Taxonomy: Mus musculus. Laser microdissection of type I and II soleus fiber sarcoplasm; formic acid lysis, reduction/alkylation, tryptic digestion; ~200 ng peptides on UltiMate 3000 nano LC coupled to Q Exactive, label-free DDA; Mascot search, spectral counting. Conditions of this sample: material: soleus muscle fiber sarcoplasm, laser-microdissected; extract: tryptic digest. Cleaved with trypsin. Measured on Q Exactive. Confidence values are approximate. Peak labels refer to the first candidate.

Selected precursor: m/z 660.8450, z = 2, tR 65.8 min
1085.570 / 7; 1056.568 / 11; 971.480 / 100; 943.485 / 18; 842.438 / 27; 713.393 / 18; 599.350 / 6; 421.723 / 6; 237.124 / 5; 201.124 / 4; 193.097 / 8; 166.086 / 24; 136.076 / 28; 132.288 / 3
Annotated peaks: 971.480 -> b(8); 842.438 -> b(7); 166.086 -> y(1); 943.485 -> a(8); 713.393 -> b(6); 421.723 -> b(7)²⁺; 599.350 -> b(5); 237.124 -> y(2); 201.124 -> SL internal
Rank 1: RIESLNEEIAF (0.99)
PTMs: none | Molecular formula: C58H93N15O20 | Intensity explained: 78% | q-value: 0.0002 | Source protein: Desmin (Des, P31001) | Species: Mus musculus | Precursor neutral mass: 1319.675 Da | Cleavage: one end was not made by the enzyme